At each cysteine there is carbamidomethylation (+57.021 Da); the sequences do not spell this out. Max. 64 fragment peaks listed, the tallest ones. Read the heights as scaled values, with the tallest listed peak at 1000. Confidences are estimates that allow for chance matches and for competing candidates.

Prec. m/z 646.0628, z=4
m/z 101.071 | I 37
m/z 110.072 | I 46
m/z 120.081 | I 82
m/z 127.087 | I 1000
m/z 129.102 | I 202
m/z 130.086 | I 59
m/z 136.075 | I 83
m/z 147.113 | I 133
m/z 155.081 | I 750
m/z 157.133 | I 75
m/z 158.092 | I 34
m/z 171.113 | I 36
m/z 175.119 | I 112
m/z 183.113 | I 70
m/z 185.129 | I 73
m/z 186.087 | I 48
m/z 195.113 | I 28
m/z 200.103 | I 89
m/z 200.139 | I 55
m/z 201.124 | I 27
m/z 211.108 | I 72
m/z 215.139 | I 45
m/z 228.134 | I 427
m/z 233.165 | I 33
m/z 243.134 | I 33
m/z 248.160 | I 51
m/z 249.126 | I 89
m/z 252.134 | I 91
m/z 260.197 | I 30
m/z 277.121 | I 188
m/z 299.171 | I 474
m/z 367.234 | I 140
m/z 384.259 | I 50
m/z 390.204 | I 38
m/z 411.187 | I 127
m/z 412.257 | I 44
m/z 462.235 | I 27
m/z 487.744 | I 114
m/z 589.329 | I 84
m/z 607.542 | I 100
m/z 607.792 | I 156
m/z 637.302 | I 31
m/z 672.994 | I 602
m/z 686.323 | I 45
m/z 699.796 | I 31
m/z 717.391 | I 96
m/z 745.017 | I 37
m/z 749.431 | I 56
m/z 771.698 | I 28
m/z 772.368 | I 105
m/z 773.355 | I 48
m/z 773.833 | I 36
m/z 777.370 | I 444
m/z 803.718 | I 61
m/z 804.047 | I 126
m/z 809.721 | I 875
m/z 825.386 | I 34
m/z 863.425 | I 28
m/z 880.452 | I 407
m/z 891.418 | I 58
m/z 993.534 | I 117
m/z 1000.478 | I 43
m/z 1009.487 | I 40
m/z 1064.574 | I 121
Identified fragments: y1 175.119 | y9²⁺ 487.744 | y14²⁺ 772.368 | y18³⁺ 672.994 | y20³⁺ 745.017 | y21³⁺ 777.370 | y22³⁺ 809.721 | y22⁴⁺ 607.542 | b2 155.081 | b3 252.134 | b8 825.386 | y1-NH3 158.092 | y18-NH3²⁺ 1000.478 | a2 127.087 | internal-PP 195.113 | internal-PPTD 411.187 | internal-PPYDRG 686.323 | Y immonium 136.075 | y22⁴⁺ isotope 607.792
Proposed peptide: GPPPTDPYGRPPPYDRGDYGPPGR, fairly high, 90%
Mods: none | Precursor mass error: +2.9 ppm | Intensity explained: 54% | Taxon: Homo sapiens | Order not fixed by the main ion series: G1-P2, T5-D6, P7-Y8, G9-R10, P11-D15, R16-G23

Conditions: The analysed material came from Homo sapiens. The sample: strain: primary erythroid progenitor (CFU-E) cells; material: whole cell lysate; clinical group: healthy donor; treatment: unstimulated, growth factor deprived; method: label-free LC-MS/MS, Q Exactive. The peptides come from proteins digested with trypsin. Fragmentation technique: HCD.